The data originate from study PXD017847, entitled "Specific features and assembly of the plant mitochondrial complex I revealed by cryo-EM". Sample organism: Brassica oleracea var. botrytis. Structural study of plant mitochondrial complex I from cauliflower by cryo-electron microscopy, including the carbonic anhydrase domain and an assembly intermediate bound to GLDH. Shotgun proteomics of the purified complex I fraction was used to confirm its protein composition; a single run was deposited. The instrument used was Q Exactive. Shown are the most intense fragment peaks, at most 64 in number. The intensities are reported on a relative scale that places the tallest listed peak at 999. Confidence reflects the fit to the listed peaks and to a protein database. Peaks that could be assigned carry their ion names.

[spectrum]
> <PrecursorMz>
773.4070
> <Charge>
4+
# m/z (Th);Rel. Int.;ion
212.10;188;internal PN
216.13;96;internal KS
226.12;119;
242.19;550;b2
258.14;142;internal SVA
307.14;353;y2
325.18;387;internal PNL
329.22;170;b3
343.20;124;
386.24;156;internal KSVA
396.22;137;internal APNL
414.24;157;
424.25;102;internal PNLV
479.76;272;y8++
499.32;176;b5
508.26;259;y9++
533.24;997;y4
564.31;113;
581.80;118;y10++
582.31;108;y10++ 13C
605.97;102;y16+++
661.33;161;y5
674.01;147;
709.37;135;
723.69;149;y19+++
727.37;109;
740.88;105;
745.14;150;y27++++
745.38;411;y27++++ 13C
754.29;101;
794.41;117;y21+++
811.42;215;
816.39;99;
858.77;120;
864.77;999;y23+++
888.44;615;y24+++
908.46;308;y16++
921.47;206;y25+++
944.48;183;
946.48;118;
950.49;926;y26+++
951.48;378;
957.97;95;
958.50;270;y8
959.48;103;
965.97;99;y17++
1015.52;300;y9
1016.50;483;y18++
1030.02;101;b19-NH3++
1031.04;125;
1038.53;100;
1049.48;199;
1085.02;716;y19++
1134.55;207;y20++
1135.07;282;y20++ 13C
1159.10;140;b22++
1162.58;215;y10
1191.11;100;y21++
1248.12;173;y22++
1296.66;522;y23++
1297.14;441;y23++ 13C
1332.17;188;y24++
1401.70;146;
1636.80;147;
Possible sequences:
#1 IKSVAPNLVHTDEREPAAFGPSLKPEC(cam)K	0.99
Mods: carbamidomethylation on C27
Calculated mass: 3089.5968 Da
Backbone bonds with an ion: 19 of 27